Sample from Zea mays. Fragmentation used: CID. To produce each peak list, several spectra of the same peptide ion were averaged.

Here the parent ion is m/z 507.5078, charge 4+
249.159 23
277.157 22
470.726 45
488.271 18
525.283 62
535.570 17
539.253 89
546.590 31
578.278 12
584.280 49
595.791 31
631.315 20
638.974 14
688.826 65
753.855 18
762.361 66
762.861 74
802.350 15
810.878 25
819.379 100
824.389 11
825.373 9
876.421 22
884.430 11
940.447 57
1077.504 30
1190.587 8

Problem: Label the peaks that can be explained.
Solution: {"819.379": "y15++", "539.253": "y10++", "762.861": "y14++ M+1", "762.361": "y14++", "688.826": "y13++", "525.283": "y5", "940.447": "y9", "584.280": "y16+++", "470.726": "y9++", "595.791": "y11++", "546.590": "y15+++", "1077.504": "y10", "810.878": "y15-NH3++", "249.159": "a2", "631.315": "y12++", "753.855": "y14-NH3++", "1190.587": "y11"}

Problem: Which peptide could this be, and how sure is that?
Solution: IYLNFDALHGDKDHGGVR
Match confidence: 0.99

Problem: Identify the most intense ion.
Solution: Peak at m/z 819.379, assigned y15++: the last 15 residues (NFDALHGDKDHGGVR), charge 2+.

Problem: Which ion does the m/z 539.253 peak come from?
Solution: m/z 539.253 is labelled y10++, which refers to the last 10 residues (HGDKDHGGVR), charge 2+.

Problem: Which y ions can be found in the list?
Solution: y5, y9, y10, y11, y12, y13, y14, y15 and y16.